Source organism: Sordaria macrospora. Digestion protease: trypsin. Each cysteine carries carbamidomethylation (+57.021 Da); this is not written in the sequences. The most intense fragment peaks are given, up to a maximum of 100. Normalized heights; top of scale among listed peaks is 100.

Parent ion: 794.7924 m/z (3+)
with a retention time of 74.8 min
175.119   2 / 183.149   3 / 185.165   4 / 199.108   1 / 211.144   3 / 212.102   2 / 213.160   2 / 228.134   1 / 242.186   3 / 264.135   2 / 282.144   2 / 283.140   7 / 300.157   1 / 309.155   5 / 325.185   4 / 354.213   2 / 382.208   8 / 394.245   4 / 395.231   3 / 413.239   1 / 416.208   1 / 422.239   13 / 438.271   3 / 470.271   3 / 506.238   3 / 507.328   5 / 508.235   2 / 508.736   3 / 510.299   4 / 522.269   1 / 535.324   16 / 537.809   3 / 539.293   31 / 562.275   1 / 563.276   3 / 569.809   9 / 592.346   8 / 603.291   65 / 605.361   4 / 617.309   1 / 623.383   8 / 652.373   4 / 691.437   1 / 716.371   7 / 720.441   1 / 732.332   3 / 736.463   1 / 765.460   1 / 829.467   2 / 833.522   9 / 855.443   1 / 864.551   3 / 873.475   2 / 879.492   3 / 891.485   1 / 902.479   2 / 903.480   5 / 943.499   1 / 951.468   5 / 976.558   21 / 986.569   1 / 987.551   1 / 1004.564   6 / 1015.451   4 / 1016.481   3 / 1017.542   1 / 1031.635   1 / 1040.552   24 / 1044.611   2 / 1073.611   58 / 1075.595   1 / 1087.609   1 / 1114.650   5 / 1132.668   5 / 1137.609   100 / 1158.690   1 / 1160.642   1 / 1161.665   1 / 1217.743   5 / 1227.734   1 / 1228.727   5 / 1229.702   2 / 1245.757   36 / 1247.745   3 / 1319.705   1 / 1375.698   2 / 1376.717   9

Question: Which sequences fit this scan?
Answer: LKPGQVPLPTTLPPNLIPPSM(ox)R
Probability: 0.99

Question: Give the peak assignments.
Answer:
175.119  y1
183.149  internal PL-CO
199.108  internal PT
211.144  internal PL
212.102  internal PN
228.134  internal QV
242.186  b2
264.135  internal PPS-H2O
282.144  internal PPS
283.140  internal PGQ
300.157  internal PTT
309.155  internal PPN
325.185  internal QVP
382.208  internal PGQV
395.231  internal IPPS
413.239  internal LPTT
422.239  internal LPPN
438.271  internal QVPL
506.238  y4
535.324  internal PPNLI
539.293  y5-CH4SO
592.346  internal PGQVPL
603.291  y5
623.383  b6
652.373  y6-CH4SO
716.371  y6
720.441  b7
765.460  y7-CH4SO
829.467  y7
833.522  b8
943.499  y8
976.558  y9-CH4SO
1031.635  b10
1040.552  y9
1073.611  y10-CH4SO
1114.650  b11-H2O
1132.668  b11
1137.609  y10
1227.734  b12-H2O
1228.727  b12-NH3
1245.757  b12

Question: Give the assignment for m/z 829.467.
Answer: The peak at m/z 829.467 is assigned to y7, which represents the last 7 residues (LIPPSMR), charge 1+.

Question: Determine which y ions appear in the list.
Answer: y1, y4, y5, y6, y7, y8, y9 and y10.